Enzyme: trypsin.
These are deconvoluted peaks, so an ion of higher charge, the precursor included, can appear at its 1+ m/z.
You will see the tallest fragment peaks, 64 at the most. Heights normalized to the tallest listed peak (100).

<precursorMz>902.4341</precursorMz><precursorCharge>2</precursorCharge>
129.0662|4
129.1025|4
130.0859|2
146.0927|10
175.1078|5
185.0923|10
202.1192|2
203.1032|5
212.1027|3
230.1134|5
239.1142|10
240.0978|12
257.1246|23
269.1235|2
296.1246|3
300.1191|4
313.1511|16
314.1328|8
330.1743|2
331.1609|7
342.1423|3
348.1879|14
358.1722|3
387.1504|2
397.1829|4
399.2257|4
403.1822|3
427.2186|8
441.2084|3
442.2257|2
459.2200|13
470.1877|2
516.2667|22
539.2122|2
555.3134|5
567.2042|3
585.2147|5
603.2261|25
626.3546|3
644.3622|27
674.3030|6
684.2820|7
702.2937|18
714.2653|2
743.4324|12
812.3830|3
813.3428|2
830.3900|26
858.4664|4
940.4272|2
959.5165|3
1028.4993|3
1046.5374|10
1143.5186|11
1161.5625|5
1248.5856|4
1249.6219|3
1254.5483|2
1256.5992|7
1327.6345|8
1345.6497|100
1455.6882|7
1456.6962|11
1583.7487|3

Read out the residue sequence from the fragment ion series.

The neutral mass is 1802.854 Da for the 2+ precursor at m/z 902.4341.

y-ion series, C-terminus onward, starting at 19.018 (water plus a proton):
y ion 516.2667: +497.2489 = a gap (residues unknown)
y ion 644.3622: +128.0955 = K
y ion 743.4324: +99.0702 = V
y ion 858.4664: +115.0340 = D
y ion 959.5165: +101.0501 = T
y ion 1046.5374: +87.0209 = S
y ion 1161.5625: +115.0251 = D
y ion 1248.5856: +87.0231 = S
y ion 1345.6497: +97.0641 = P
From the last y ion up to MH+: 458.21 = a gap (residues unknown)

b series from the N-terminal end, starting value H+ (1.007):
b2 203.1032: +202.0959 = a gap that fits A + M, or T + T (order open)
b3 331.1609: +128.0577 = Q
b4 459.2200: +128.0591 = Q

Reading, N- to C-terminus: <gap 202.0959>QQPSDSTDVK<gap 497.2489> (unresolved stretches are given as masses).

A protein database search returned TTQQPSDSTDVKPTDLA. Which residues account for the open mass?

The gap of 202.0959 is TT, calculated 202.095.
The gap of 497.2489 is PTDLA, calculated 497.249.
The peptide's calculated mass is 1802.853 Da.

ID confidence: confident
Peak assignments: a2+ = 175.1078 | b2-H2O+ = 185.0923 | int. TQ-CO = 202.1192 | b2+ = 203.1032 | int. TQ-H2O = 212.1027 | int. TQ = 230.1134 | int. QQ = 257.1246 | int. PSD = 300.1191 | b3-H2O+ = 313.1511 | b3-NH3+ = 314.1328 | b3+ = 331.1609 | int. TQQ = 358.1722 | int. PSDS = 387.1504 | int. STDV = 403.1822 | int. PTDL = 427.2186 | b4-H2O+ = 441.2084 | b4+ = 459.2200 | y5+ = 516.2667 | int. PSDSTD = 603.2261 | y6-H2O+ = 626.3546 | y6+ = 644.3622 | y7+ = 743.4324 | y8+ = 858.4664 | y9+ = 959.5165 | y10+ = 1046.5374 | y11+ = 1161.5625 | y12+ = 1248.5856 | y13-H2O+ = 1327.6345 | y13+ = 1345.6497 | y14-H2O+ = 1455.6882 | y14-NH3+ = 1456.6962